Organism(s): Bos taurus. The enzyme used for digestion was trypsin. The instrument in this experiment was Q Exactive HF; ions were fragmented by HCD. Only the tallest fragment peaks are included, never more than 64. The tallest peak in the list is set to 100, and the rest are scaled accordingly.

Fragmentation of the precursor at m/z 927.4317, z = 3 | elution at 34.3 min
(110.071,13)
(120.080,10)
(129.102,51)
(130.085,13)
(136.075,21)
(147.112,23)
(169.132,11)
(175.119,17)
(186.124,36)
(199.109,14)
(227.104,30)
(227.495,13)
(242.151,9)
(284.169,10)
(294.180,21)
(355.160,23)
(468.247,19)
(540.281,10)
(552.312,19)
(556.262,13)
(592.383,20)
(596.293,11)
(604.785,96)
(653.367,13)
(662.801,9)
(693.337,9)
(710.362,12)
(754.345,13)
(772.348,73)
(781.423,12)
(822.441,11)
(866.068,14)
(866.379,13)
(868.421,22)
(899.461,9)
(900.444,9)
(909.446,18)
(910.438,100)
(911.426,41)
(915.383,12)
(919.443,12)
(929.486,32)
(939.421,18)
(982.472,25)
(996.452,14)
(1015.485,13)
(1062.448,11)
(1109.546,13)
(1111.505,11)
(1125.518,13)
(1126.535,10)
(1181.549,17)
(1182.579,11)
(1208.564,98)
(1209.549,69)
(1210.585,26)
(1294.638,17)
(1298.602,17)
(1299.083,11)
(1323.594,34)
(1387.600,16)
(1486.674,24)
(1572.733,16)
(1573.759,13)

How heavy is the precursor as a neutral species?
2779.273 Da, from (m/z − 1.00728) × 3.

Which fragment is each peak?
  147.11 y1
  294.18 y2
  592.38 y5
  822.44 y7
  982.47 y8
  1111.51 y9
  556.26 y9(2+)
  1208.56 y10
  604.79 y10(2+)
  1323.59 y11
  1486.67 y12
  186.12 b2
  540.28 b6
  653.37 b7
  781.42 b8
  1181.55 b12
  1294.64 b13
  1572.73 b15
  129.10 y1-H2O
  130.09 y1-NH3
  242.15 internal GAI
  355.16 internal PEGA
  468.25 internal PEGAI
  120.08 immonium F
  136.08 immonium Y

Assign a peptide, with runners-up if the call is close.
GKPEGAIQNNDGLYDPEC(cam)DDKGLFK
Certainty: 99%

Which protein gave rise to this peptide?
Epithelial cell adhesion molecule (EPCAM, Q3T0L5), residues 82 to 106.

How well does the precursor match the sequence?
The calculated m/z equals 927.4326; accordingly, the error equals -1.0 ppm.

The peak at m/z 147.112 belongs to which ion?
The signal at m/z 147.112 corresponds to y1, namely the last residue (K), charge 1+.

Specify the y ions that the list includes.
y1, y2, y5, y7, y8, y9, y10, y11 and y12.